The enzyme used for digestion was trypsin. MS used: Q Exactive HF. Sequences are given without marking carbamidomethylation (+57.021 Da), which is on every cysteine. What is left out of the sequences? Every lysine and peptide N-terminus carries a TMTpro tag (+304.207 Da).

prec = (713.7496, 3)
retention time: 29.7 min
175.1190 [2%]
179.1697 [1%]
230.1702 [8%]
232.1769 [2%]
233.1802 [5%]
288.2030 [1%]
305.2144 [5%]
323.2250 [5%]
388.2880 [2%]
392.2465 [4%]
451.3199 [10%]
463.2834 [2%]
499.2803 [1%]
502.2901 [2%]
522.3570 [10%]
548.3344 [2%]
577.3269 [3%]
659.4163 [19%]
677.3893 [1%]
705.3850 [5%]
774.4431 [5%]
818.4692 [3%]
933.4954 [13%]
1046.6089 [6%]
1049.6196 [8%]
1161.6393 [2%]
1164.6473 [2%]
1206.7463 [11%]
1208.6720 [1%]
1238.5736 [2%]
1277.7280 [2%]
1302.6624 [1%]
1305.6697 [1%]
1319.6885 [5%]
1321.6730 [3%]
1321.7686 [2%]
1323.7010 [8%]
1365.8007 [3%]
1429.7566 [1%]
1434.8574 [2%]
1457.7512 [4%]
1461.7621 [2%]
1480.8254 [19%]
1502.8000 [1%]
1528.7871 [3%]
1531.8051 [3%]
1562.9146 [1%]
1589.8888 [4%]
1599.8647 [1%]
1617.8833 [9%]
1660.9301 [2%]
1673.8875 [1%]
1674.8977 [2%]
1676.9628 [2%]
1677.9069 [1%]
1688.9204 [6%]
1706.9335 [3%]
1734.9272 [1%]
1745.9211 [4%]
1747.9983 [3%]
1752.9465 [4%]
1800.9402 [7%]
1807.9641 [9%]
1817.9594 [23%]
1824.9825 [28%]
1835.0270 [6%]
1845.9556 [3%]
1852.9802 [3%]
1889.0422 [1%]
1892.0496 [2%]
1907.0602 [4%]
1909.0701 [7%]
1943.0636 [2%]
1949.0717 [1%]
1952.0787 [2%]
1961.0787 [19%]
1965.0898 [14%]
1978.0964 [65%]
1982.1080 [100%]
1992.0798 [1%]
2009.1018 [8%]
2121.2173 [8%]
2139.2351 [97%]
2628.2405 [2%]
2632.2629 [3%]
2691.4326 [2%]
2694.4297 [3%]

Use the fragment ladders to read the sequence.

Precursor: m/z 713.7496; charge: 3+; neutral mass: 2138.227 Da.

y series | from C-terminus | start H2O + H+ (19.018):
y1 451.3199: +432.3021 = K(+304.21)
y2 522.3570: +71.0371 = A
y3 659.4163: +137.0593 = H
y4 774.4431: +115.0268 = D
y5 1206.7463: +432.3032 = K(+304.21)
y6 1321.7686: +115.0223 = D
y7 1434.8574: +113.0888 = L/I
y8 1562.9146: +128.0572 = Q
y9 1676.9628: +114.0482 = N
y10 1747.9983: +71.0355 = A
Taking the last y ion from MH+ leaves 391.24 = S with the terminal +304.21

b ladder (N-terminus first), start = proton (1.007):
b1 392.2465: +391.2392 = S with the terminal +304.21
b2 463.2834: +71.0369 = A
b3 577.3269: +114.0435 = N
b4 705.3850: +128.0581 = Q
b5 818.4692: +113.0842 = L/I
b6 933.4954: +115.0262 = D
b7 1365.8007: +432.3053 = K(+304.21)
b8 1480.8254: +115.0247 = D
b9 1617.8833: +137.0579 = H
b10 1688.9204: +71.0371 = A
MH+ - H2O - last b ion: 432.30 = K(+304.21)

So the match is SANQLDKDHAK, and its mass works out to 2138.227 Da. The mass differences alone cannot distinguish L from I.

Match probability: 0.99
What each peak is: 2139.2351: precursor | 1480.8254: b8 | 659.4163: y3 | 933.4954: b6 | 1206.7463: y5 | 522.3570: y2 | 451.3199: y1 | 1617.8833: b9 | 1688.9204: b10 | 705.3850: b4 | 305.2144: whole tag | 774.4431: y4 | 392.2465: b1 | 1589.8888: a9 | 818.4692: b5 | 1747.9983: y10 | 577.3269: b3 | 1365.8007: b7 | 463.2834: b2 | 1321.7686: y6 | 1676.9628: y9 | 1660.9301: a10 | 1434.8574: y7 | 1562.9146: y8 | 677.3893: a4 | 1599.8647: b9-H2O